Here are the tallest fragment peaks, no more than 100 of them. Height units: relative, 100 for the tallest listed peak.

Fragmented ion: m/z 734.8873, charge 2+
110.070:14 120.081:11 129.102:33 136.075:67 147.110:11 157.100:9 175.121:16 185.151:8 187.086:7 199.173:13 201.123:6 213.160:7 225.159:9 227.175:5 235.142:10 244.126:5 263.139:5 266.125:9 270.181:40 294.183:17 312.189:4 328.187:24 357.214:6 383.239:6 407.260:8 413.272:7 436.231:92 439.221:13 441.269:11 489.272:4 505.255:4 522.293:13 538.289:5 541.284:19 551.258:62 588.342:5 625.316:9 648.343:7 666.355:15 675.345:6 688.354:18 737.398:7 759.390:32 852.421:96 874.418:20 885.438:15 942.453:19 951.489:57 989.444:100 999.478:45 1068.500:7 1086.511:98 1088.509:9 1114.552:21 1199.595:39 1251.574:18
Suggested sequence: GVILSGGPYSVYEK 0.99
Chemical formula: C68H105N15O21
Explained intensity: 33%
Backbone bonds with an ion: 9 of 13
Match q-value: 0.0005
Neutral mass: 1467.760 Da
Peaks accounted for: y3 439.221, y4 538.289, y5 625.316, y7 885.438, y8 942.453, y9 999.478, y10 1086.511, y11 1199.595, b2 157.100, b3 270.181, y10-H2O 1068.500, a2 129.102, Y immonium 136.075

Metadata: Digest: trypsin.